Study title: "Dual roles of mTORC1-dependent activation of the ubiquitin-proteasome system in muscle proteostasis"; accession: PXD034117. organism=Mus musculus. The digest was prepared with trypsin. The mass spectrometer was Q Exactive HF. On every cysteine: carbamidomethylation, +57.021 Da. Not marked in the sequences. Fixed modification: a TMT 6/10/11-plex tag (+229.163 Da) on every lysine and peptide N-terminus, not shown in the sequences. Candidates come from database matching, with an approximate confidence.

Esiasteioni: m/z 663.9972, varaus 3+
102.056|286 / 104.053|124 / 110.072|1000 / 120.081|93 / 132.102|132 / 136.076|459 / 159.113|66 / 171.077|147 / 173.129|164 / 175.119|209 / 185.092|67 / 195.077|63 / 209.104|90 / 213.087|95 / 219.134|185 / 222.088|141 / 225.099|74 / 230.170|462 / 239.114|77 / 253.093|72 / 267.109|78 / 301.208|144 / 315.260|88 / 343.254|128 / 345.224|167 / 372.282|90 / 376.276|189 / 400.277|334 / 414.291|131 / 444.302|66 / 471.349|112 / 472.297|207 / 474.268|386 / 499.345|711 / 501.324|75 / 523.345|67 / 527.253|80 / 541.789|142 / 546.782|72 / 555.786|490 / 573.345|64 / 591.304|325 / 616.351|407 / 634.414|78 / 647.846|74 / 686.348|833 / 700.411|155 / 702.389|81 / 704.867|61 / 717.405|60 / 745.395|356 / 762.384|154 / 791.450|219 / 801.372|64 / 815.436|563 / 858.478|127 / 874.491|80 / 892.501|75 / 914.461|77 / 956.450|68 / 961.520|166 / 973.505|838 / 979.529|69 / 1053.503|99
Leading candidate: AISDELDHALNDM(ox)TSI 99%
Molecular formula: C80[13C]4H137N20[15N]O32S
Share of listed intensity explained: 42%
Backbone bonds with an ion: 14 of 15
Protein's organism: Mus musculus
Neutral mass: 1988.970 Da
Order not fixed by the main ion series: M13-T14
Fragment ions: 132.102: y1; 219.134: y2; 301.208: b1; 414.291: b2; 501.324: b3; 616.351: b4; 745.395: b5; 858.478: b6; 973.505: b7; 555.786: b8++; 591.304: b9++; 647.846: b10++; 704.867: b11++; 762.384: b12++; 546.782: b8-H2O++; 102.056: immonium E; 104.053: immonium M; 110.072: immonium H; 230.170: intact tag